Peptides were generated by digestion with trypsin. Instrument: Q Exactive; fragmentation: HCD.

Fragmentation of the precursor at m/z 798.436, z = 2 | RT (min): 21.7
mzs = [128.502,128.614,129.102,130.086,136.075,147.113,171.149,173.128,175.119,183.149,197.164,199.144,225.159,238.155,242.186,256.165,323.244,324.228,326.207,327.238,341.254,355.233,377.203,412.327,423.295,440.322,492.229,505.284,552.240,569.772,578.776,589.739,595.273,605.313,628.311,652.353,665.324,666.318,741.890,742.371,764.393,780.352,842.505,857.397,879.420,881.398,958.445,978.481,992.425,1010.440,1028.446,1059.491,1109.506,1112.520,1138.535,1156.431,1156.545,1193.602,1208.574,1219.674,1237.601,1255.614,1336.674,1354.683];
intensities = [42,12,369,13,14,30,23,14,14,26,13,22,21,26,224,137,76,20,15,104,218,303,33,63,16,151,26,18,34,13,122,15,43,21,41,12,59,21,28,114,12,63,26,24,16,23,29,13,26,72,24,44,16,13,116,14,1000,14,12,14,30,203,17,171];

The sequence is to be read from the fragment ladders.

Since the precursor at m/z 798.436 has charge 2+, its neutral mass is 1594.857 Da.

Reading the y ions from the C-terminus, with water plus a proton (19.018) as the start:
y1 147.113: +128.095 = K
y3 377.203: +230.090 = perhaps E + T, or M + V (order unknown)
y4 492.229: +115.026 = D
y5 605.313: +113.084 = L/I
y6 742.371: +137.058 = H
y7 857.397: +115.026 = D
y8 958.445: +101.048 = T
y9 1059.491: +101.046 = T
y10 1156.545: +97.054 = P
y11 1255.614: +99.069 = V
y12 1354.683: +99.069 = V
Going from the last y ion to the whole peptide (MH+): 241.18 = perhaps K + L/I (order unknown)

The b ladder begins at 1.007 (a proton) and is read from the N-terminus:
b2 242.186: +241.179 = perhaps K + L/I (order unknown)
b3 341.254: +99.068 = V
b4 440.322: +99.068 = V
b ion 1219.674: +779.352 = a gap (residues unknown)
Last b -> MH+ - H2O (whole peptide): 358.18 = a gap (residues unknown)

From these steps alone: (241.179 Da)VVPTTDHLD(230.090 Da)K. I and L are not distinguished.

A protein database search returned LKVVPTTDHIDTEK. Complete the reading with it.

241.179 Da is LK, whose residues add up to 241.179.
230.090 Da is TE, whose residues add up to 230.090.
Calculated mass 1594.857 Da; observed 1594.857 Da.

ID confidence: 99%
Labelled peaks: y(1)-18 = 129.102 | y(1)-17 = 130.086 | y(1) = 147.113 | int. VV-28 = 171.149 | int. VV = 199.144 | b(2)-17 = 225.159 | b(2) = 242.186 | b(3)-18 = 323.244 | b(3)-17 = 324.228 | int. KVV = 327.238 | b(3) = 341.254 | y(3) = 377.203 | a(4) = 412.327 | b(4)-17 = 423.295 | b(4) = 440.322 | y(4) = 492.229 | int. PTTDH = 552.240 | y(10)-18(2+) = 569.772 | y(10)(2+) = 578.776 | y(5) = 605.313 | y(11)(2+) = 628.311 | b(12)-17(2+) = 652.353 | int. PTTDHI = 665.324 | y(13)(2+) = 741.890 | y(6) = 742.371 | y(7) = 857.397 | y(8) = 958.445 | y(9) = 1059.491 | y(10)-18 = 1138.535 | y(10) = 1156.545 | b(11) = 1219.674 | y(11)-18 = 1237.601 | y(11) = 1255.614 | y(12)-18 = 1336.674 | y(12) = 1354.683